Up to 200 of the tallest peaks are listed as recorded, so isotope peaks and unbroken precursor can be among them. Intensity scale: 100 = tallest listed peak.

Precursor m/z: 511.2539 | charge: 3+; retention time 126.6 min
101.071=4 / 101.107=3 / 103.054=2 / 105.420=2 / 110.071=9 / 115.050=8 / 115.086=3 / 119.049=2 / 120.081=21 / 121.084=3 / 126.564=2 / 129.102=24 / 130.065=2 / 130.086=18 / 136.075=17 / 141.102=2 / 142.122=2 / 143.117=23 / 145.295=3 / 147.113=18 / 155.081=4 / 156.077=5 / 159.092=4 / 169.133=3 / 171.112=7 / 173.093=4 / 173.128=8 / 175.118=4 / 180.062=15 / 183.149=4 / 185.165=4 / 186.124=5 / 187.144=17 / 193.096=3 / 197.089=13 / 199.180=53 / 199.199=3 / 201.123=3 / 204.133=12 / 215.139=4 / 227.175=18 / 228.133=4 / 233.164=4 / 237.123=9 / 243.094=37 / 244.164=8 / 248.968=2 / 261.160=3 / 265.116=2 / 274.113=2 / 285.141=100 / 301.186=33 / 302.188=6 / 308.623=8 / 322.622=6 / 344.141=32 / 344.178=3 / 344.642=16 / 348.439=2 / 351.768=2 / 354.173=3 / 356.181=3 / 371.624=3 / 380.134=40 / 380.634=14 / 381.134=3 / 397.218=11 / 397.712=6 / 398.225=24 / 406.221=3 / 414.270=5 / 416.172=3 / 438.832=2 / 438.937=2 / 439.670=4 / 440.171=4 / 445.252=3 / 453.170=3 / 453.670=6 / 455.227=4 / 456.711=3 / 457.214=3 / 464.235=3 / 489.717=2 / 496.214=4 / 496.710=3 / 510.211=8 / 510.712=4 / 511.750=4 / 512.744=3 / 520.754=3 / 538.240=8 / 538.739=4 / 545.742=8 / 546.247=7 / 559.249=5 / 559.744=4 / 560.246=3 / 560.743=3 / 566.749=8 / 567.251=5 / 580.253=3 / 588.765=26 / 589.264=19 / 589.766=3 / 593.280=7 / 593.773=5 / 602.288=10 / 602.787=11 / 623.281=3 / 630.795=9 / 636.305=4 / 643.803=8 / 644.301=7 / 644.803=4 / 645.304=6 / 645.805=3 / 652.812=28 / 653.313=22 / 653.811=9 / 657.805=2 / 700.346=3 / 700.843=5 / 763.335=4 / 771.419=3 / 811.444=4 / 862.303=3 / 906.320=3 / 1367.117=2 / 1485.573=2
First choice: not identified
Observed mass: 1530.740 Da

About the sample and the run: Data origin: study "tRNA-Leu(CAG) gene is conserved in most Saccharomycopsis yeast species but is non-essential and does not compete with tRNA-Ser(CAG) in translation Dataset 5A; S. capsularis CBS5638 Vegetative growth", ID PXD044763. Organism(s): Saccharomycopsis capsularis. Conditions of this sample: strain: CBS5638; material: cells; time: 3 days (vegetative growth); medium: YPD agar. The proteins had been digested by trypsin. The mass spectrometer used was Q Exactive, with HCD as the fragmentation method.